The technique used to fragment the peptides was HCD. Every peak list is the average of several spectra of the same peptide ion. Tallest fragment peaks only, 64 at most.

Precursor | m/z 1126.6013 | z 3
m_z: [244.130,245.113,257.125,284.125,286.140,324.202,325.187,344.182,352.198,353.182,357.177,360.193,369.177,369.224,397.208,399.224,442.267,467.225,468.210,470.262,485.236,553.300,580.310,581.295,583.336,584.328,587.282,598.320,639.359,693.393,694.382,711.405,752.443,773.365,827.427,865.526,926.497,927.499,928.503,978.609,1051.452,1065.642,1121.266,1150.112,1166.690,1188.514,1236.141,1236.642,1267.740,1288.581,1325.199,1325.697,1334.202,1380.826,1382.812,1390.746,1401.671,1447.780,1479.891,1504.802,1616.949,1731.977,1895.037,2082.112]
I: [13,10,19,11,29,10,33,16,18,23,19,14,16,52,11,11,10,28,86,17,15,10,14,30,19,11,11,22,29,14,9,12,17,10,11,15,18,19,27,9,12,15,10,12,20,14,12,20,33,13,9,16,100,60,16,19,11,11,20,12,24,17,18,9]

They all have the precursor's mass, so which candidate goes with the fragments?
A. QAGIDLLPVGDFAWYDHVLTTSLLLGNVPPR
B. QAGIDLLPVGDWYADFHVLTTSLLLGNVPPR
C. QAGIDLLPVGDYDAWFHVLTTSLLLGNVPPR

A.

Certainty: 99%
Identified fragments: b(3) (257.125); GID internal (286.140); b(4)-H2O (352.198); b(4)-NH3 (353.182); AGID internal (357.177); PVGD internal (369.177); y(3) (369.224); GIDL internal (399.224); b(5)-H2O (467.225); b(5)-NH3 (468.210); b(5) (485.236); b(6)-H2O (580.310); b(6)-NH3 (581.295); PVGDFA internal (587.282); b(6) (598.320); y(6) (639.359); b(7)-H2O (693.393); b(7)-NH3 (694.382); b(7) (711.405); y(7) (752.443); y(8) (865.526); y(9) (978.609); y(10) (1065.642); y(20) 2+ (1150.112); y(11) (1166.690); y(22) 2+ (1236.141); y(22) 2+ 13C (1236.642); y(12) (1267.740); y(24)-H2O 2+ (1325.199); y(24)-NH3 2+ (1325.697); y(24) 2+ (1334.202); y(13) (1380.826); y(25) 2+ (1390.746); y(14) (1479.891); y(27) 2+ (1504.802); y(15) (1616.949); y(16) (1731.977); y(17) (1895.037)